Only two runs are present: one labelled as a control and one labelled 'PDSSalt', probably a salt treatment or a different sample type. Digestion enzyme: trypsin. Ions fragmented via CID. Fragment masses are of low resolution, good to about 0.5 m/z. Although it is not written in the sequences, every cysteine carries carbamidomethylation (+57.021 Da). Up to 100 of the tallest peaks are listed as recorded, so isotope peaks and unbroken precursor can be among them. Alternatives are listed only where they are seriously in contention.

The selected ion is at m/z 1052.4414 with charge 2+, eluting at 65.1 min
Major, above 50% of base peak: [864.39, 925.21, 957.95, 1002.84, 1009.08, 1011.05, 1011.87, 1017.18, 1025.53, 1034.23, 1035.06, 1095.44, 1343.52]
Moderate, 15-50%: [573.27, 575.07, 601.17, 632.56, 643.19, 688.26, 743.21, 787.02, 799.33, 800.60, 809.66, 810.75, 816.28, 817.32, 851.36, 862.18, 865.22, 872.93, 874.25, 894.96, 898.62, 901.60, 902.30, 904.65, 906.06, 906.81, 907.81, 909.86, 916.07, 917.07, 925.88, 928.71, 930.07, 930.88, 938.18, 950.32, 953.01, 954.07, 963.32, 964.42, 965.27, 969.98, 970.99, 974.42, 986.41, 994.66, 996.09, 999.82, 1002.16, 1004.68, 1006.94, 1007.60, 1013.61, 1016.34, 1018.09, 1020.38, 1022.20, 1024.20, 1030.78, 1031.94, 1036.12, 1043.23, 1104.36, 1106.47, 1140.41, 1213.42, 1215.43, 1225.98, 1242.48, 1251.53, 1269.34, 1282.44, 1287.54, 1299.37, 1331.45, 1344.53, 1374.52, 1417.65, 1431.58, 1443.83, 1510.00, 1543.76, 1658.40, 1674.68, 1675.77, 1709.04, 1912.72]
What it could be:
1. ADDGSDTVTFMFESPNQDK - almost certain
Mods: none
Molecular formula: C88H130N22O36S
Theoretical neutral mass: 2102.8739 Da
Precursor error: -2.7 ppm
Explained intensity: 18%
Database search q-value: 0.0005
Order not shown by the fragments: D2-D6, T7-V8, P15-K19
Ion assignments: y(11) 1343.52; y(9) 1095.44; y(18)++ 1017.18; y(7) 817.32; y(11) isotope 1344.53; b(11) 1140.41; y(10) 1242.48; y(8) 964.42; y(6) 688.26; y(13) 1543.76; b(8)-H2O 743.21; b(9) 862.18; y(5) 601.17; b(12) 1287.54; y(7)-H2O 799.33